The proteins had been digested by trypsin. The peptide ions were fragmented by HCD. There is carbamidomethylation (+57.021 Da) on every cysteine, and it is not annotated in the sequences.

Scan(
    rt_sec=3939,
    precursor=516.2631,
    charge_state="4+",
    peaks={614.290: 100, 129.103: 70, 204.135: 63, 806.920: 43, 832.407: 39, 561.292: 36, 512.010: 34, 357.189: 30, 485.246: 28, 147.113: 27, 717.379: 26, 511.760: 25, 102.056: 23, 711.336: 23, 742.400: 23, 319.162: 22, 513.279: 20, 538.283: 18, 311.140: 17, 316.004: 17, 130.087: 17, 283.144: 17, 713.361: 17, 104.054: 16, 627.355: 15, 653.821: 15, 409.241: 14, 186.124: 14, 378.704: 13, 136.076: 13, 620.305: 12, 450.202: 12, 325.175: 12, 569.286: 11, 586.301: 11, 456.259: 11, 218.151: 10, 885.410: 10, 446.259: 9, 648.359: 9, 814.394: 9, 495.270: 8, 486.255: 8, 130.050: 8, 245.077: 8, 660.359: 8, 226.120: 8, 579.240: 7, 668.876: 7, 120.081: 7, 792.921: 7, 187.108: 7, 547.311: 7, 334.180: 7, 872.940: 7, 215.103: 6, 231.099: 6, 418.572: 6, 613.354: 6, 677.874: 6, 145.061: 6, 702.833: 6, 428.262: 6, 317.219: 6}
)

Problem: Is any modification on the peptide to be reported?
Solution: Yes, modified as follows: deamidation on N16.

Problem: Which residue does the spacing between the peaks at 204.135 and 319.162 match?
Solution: Subtraction gives 115.027, which matches the residue mass of asparagine (N) with deamidation (115.027).

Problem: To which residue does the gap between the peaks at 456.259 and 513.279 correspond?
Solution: A residue mass of 57.021, that of glycine (G), matches the observed gap of 57.020.

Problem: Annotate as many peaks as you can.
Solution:
mz,ion
147.113,y1
204.135,y2
319.162,y3
450.202,y4
579.240,y5
653.821,y11^2
711.336,y12^2
569.286,y15^3
357.189,b3
456.259,b4
513.279,b5
378.704,b7^2
627.355,b11^2
418.572,b11^3
677.874,b12^2
742.400,b13^2
495.270,b13^3
806.920,b14^2
538.283,b14^3
620.305,b16^3
129.103,y1-H2O
130.087,y1-NH3
186.124,y2-H2O
187.108,y2-NH3
668.876,b12-H2O^2
428.262,a4
511.760,precursor-H2O^4
512.010,precursor-NH3^4
231.099,internal-TE
245.077,internal-DE
102.056,imm E
104.054,imm M

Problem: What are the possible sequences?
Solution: {"RAEVGKDERVITEEMN(+0.98)GK": "99%"}

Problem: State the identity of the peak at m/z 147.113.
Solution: At m/z 147.113: y1, corresponding to the last residue (K), charge 1+.

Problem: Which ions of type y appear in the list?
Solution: y1, y2, y3, y4, y5, y11, y12 and y15.